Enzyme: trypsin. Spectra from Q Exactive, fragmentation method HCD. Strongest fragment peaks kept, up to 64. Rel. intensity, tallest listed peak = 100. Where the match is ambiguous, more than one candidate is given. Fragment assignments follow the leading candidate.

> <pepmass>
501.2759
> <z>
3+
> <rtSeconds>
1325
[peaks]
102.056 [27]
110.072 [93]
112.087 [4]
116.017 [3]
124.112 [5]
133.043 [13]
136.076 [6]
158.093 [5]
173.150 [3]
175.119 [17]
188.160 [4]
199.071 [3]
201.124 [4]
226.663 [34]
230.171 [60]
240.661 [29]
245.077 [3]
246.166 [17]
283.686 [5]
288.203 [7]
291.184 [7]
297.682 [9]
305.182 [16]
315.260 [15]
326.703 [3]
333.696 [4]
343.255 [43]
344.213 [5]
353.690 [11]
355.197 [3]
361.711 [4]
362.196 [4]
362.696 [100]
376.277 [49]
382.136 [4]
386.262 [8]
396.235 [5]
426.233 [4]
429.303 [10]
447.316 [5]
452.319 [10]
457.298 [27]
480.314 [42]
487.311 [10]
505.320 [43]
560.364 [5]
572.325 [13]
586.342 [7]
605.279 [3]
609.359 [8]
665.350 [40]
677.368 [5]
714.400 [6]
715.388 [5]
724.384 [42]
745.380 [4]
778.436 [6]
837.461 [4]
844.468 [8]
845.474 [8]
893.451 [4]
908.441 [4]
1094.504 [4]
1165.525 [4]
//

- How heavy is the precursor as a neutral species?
  1500.806 Da [(m/z − 1.00728) × 3].

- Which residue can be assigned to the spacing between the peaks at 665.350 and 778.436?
  Between the peaks lies a gap of 113.086, matching leucine or isoleucine (L/I), for which the residue mass is 113.084.

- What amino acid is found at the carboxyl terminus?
  Lysine, K.

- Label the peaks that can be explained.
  {"376.277": "y1", "505.320": "y2", "665.350": "y3", "778.436": "y4", "343.255": "b1", "480.314": "b2", "240.661": "b2++", "609.359": "b3", "305.182": "b3++", "724.384": "b4", "362.696": "b4++", "837.461": "b5", "487.311": "y2-H2O", "353.690": "b4-H2O++", "315.260": "a1", "452.319": "a2", "245.077": "internal ED", "382.136": "internal HED", "102.056": "imm. E", "110.072": "imm. H", "133.043": "imm. C(cam)", "230.171": "tag ion"}

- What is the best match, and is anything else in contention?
  1) (tmt)-LHEDLC(cam)EK(tmt) (confidence 99%)

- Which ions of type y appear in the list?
  y1, y2, y3 and y4.